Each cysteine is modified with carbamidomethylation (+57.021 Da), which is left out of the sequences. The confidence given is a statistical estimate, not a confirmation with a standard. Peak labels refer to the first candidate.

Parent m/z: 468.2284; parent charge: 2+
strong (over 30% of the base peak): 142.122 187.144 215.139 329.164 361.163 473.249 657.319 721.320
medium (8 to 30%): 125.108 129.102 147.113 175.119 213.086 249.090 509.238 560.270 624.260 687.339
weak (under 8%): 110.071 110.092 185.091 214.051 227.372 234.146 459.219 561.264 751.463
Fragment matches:
mz,ion
129.102,y1-H2O
147.113,y1
185.091,int(PD-CO)
187.144,a2
213.086,int(PD)
215.139,b2
234.146,y2
329.164,y6-CH4SO^2+
361.163,y6^2+
459.219,prec-H2O^2+
509.238,y4
560.270,y5-CH4SO
624.260,y5
657.319,y6-CH4SO
721.320,y6
Proposed peptide: LTPDM[Oxidation]QSK, 0.99
Calculated mass: 934.4430 Da
Mass error: -0.8 ppm
Cleavages seen: 5 of 7
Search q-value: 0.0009
Measured neutral mass: 934.442 Da
Residues the ladder does not order: L1-T2, M5-Q6

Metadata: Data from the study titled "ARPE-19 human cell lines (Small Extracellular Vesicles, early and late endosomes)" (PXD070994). The sample was sourced from Homo sapiens. Recorded for this sample: strain: ARPE-19; material: late endosomes; genotype: wild type. Protease used: trypsin. Spectra were acquired on Q Exactive HF.